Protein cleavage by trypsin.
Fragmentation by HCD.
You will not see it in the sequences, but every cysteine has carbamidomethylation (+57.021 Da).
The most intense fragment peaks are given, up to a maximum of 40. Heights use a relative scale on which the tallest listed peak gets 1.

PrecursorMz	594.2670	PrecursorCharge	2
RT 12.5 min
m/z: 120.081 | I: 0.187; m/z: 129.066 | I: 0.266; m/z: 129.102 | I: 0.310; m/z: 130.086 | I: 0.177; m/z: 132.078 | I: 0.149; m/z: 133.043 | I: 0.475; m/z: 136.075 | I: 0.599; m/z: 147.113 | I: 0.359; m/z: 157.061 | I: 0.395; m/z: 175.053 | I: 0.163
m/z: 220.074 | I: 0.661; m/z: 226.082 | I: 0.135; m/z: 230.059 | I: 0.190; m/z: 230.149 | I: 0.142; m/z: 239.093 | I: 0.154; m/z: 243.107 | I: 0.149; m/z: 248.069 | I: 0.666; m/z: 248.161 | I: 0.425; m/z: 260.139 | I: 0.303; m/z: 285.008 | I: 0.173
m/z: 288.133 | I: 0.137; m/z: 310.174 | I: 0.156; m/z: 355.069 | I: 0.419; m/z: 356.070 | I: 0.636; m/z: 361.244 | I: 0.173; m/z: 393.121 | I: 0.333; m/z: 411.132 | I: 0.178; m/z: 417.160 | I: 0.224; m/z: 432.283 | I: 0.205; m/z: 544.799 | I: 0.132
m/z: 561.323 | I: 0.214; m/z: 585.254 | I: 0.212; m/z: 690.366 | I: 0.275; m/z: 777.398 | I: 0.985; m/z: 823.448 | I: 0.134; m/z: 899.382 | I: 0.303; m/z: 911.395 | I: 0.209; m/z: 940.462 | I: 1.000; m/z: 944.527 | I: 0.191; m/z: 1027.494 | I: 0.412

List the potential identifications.
CSYSEEAITK
Chance of being right: 0.99

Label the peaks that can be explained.
129.10 (y1-H2O), 130.09 (y1-NH3), 133.04 (a1), 136.08 (imm. Y), 147.11 (y1), 220.07 (a2), 230.06 (b2-H2O), 230.15 (y2-H2O), 248.07 (b2), 248.16 (y2), 361.24 (y3), 393.12 (b3-H2O), 411.13 (b3), 417.16 (int. SEEA), 432.28 (y4), 561.32 (y5), 585.25 (prec-H2O 2+), 690.37 (y6), 777.40 (y7), 940.46 (y8), 1027.49 (y9)

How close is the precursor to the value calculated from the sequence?
The calculated m/z comes out at 594.2661, for an error of +1.6 ppm.